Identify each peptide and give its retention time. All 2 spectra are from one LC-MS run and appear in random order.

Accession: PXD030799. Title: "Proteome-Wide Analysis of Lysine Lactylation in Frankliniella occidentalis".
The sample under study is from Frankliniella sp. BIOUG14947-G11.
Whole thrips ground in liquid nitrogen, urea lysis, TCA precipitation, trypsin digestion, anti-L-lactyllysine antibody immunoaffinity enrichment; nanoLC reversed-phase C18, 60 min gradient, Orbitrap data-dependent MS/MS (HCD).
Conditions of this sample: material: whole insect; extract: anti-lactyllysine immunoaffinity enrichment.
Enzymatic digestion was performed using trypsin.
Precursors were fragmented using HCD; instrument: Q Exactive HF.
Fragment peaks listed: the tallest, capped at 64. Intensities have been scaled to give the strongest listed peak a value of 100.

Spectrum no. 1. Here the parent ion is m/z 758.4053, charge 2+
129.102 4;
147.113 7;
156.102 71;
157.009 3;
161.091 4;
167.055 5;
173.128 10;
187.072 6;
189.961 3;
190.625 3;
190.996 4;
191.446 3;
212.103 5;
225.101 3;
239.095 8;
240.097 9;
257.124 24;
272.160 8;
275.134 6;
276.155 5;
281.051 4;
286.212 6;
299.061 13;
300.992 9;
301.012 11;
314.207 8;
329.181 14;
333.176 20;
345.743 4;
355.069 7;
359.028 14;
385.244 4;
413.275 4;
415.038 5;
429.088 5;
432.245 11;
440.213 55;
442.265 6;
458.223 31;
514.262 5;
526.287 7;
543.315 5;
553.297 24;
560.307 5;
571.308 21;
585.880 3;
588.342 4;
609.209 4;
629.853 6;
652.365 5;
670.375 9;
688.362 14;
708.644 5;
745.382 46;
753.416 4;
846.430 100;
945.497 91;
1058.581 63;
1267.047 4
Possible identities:
* EGAK[Lactyl]LVTGGAQVGEK	good
Fragment assignments:
129.102 4 y1-H2O+;
147.113 7 y1+;
156.102 71 ?;
157.009 3 ?;
161.091 4 ?;
167.055 5 ?;
173.128 10 ?;
187.072 6 b2+;
189.961 3 ?;
190.625 3 ?;
190.996 4 ?;
191.446 3 ?;
212.103 5 ?;
225.101 3 ?;
239.095 8 ?;
240.097 9 b3-H2O+;
257.124 24 int GAQ;
272.160 8 int AK[Lactyl];
275.134 6 ?;
276.155 5 y2+;
281.051 4 ?;
286.212 6 int K[Lactyl]L-CO;
299.061 13 ?;
300.992 9 ?;
301.012 11 ?;
314.207 8 int K[Lactyl]L;
329.181 14 int GAK[Lactyl];
333.176 20 y3+;
345.743 4 ?;
355.069 7 ?;
359.028 14 ?;
385.244 4 int AK[Lactyl]L;
413.275 4 int K[Lactyl]LV;
415.038 5 ?;
429.088 5 ?;
432.245 11 y4+;
440.213 55 b4-H2O+;
442.265 6 int GAK[Lactyl]L;
458.223 31 b4+;
514.262 5 ?;
526.287 7 ?;
543.315 5 a5+;
553.297 24 b5-H2O+;
560.307 5 y5+;
571.308 21 b5+;
585.880 3 ?;
588.342 4 ?;
609.209 4 ?;
629.853 6 y12++;
652.365 5 b6-H2O+;
670.375 9 b6+;
688.362 14 y7+;
708.644 5 ?;
745.382 46 y8+;
753.416 4 b7-H2O+;
846.430 100 y9+;
945.497 91 y10+;
1058.581 63 y11+;
1267.047 4 ?
Eluted at 32.8 min

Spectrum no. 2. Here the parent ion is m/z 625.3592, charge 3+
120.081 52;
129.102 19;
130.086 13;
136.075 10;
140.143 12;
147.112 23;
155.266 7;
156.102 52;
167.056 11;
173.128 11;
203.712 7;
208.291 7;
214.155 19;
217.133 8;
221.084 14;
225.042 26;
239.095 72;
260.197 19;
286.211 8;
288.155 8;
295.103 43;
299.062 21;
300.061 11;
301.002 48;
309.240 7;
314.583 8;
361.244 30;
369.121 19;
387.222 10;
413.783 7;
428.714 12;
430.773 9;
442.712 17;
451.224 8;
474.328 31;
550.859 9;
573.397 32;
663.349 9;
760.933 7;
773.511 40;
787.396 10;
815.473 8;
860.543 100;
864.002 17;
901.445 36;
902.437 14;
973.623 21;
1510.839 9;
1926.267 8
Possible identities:
* FPLKDDANLSK[Lactyl]VLTLK	good
Fragment assignments:
120.081 52 F immonium;
129.102 19 y1-H2O+;
130.086 13 y1-NH3+;
136.075 10 ?;
140.143 12 ?;
147.112 23 y1+;
155.266 7 ?;
156.102 52 ?;
167.056 11 ?;
173.128 11 ?;
203.712 7 ?;
208.291 7 ?;
214.155 19 ?;
217.133 8 a2+;
221.084 14 ?;
225.042 26 ?;
239.095 72 ?;
260.197 19 y2+;
286.211 8 ?;
288.155 8 int SK[Lactyl];
295.103 43 ?;
299.062 21 ?;
300.061 11 ?;
301.002 48 ?;
309.240 7 ?;
314.583 8 ?;
361.244 30 y3+;
369.121 19 ?;
387.222 10 int SK[Lactyl]V;
413.783 7 ?;
428.714 12 ?;
430.773 9 y7++;
442.712 17 b8-NH3++;
451.224 8 b8++;
474.328 31 y4+;
550.859 9 ?;
573.397 32 y5+;
663.349 9 ?;
760.933 7 ?;
773.511 40 y6+;
787.396 10 b7+;
815.473 8 y14++;
860.543 100 y7+;
864.002 17 y15++;
901.445 36 b8+;
902.437 14 ?;
973.623 21 y8+;
1510.839 9 ?;
1926.267 8 ?
Eluted at 59.4 min